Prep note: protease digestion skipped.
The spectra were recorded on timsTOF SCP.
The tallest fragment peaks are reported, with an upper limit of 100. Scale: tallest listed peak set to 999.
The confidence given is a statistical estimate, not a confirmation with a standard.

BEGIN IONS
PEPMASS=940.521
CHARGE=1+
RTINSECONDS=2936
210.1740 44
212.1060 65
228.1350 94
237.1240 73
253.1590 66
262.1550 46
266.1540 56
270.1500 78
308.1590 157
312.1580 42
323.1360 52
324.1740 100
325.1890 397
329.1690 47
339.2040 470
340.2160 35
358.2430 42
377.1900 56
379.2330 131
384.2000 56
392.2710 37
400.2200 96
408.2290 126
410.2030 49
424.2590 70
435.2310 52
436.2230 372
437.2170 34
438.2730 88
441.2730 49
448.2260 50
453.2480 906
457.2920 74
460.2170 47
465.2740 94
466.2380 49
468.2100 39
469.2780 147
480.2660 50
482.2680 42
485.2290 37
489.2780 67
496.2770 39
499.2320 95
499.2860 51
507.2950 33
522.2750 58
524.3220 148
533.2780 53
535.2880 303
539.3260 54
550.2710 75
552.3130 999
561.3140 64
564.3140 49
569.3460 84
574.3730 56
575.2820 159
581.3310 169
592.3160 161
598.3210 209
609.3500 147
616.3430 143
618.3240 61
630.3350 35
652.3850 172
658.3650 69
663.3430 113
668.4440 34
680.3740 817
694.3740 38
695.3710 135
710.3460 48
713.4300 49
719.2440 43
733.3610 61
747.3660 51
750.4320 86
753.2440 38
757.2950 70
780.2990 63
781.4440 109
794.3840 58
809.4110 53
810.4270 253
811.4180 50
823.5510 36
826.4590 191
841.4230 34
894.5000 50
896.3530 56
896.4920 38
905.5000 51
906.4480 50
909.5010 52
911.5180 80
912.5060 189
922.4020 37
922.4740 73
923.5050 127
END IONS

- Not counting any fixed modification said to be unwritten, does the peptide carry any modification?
  No, none.

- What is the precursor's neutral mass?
  939.514 Da, the result of (m/z minus 1.00728) times 1.

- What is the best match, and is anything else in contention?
  NPLQVGAEL (prob. 99%)

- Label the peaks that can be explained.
  212.1060 b2 | 228.1350 int QV | 325.1890 b3 | 339.2040 int PLQ | 435.2310 b4-H2O | 436.2230 b4-NH3 | 438.2730 int PLQV | 453.2480 b4 | 524.3220 a5 | 535.2880 b5-NH3 | 552.3130 b5 | 592.3160 b6-NH3 | 598.3210 y6-H2O | 609.3500 b6 | 616.3430 y6 | 652.3850 a7 | 663.3430 b7-NH3 | 680.3740 b7 | 809.4110 b8 | 826.4590 y8 | 922.4740 prec-H2O | 923.5050 prec-NH3

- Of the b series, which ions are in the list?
  b2, b3, b4, b5, b6, b7 and b8.